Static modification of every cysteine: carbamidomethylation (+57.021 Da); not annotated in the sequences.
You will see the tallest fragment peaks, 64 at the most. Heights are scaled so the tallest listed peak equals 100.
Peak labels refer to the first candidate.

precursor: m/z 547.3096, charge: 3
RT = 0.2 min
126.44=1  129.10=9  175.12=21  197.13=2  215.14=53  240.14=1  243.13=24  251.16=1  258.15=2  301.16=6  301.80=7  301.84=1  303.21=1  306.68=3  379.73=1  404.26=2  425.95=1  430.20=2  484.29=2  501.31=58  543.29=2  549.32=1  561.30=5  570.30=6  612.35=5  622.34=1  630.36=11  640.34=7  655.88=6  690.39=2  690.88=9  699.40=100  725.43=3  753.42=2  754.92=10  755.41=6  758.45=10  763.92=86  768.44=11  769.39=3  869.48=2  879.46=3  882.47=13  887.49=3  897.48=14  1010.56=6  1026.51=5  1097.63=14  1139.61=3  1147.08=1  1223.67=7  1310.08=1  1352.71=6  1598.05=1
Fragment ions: y12²⁺ (699.40) | y13²⁺ (763.92) | y4 (501.31) | a2 (215.14) | b2 (243.13) | y1 (175.12) | y9 (1097.63) | b8 (882.47) | y5 (630.36) | y13-H2O²⁺ (754.92) | y6 (758.45) | y12-NH3²⁺ (690.88) | b6 (640.34) | b10²⁺ (570.30) | y13-NH3²⁺ (755.41) | b9 (1010.56) | int SGR (301.16) | y11²⁺ (655.88) | b10-H2O²⁺ (561.30) | y5-H2O (612.35) | y7 (887.49) | a7 (725.43) | b10 (1139.61) | y5-H2O²⁺ (306.68) | y3 (404.26) | y12-H2O²⁺ (690.39) | y4-NH3 (484.29) | y7-H2O (869.48) | b5 (543.29) | int ESGR (430.20) | b7 (753.42) | int EK (258.15) | y4²⁺ (251.16) | y2 (303.21) | y6²⁺ (379.73) | int EK-H2O (240.14) | y9²⁺ (549.32)
Best match: IESGRPIEKEPTKR
Est. probability: 99%
Explained intensity: 86% | Bonds covered: 12 of 13 | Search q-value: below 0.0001 | Source protein: Septin-type G domain-containing protein (SMACR_00919, A0A8S8ZRU6) | Residues: 438-451 | Organism: Sordaria macrospora

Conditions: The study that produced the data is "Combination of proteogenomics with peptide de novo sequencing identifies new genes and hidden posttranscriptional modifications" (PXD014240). The sample was prepared from Sordaria macrospora. Sample details: strain: R19027 (wild type); genotype: wild type; genome: PRJNA391581; material: mycelium; time: 7 days; medium: BMM liquid medium; method: trypsin digestion, pH 8. The digesting enzyme was trypsin.